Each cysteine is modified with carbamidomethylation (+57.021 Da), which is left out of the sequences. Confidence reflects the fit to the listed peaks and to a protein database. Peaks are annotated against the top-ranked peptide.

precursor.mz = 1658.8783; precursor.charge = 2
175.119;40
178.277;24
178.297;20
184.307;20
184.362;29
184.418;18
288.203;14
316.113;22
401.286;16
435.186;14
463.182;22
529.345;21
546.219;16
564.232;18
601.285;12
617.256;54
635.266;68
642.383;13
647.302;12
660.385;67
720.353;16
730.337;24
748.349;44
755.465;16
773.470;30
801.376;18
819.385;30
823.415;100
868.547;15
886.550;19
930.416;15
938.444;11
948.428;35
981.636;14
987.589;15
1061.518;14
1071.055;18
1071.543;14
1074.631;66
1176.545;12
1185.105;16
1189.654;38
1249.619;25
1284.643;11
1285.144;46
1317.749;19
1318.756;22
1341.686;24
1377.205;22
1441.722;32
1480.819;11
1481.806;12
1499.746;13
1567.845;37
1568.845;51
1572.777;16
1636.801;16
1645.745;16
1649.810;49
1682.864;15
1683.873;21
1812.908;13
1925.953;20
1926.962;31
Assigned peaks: y_7 823.42 | y_1 175.12 | y_15 1645.75 | b_7 755.47 | b_8 868.55 | b_9 981.64 | b_6 642.38 | y_8 938.44
Putative peptide: SVKDLVILLYETALLSSGFSLEDPQTHANR, probability 0.90
Calculated mass: 3315.7351 Da; Precursor error: +2.1 ppm; Backbone bonds with an ion: 8 of 29; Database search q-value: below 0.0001; Measured neutral mass: 3315.742 Da

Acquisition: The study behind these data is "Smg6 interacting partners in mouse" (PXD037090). This one is from Mus musculus. Proteolysis was carried out with trypsin. MS instrument: LTQ Orbitrap Elite | fragmentation: HCD.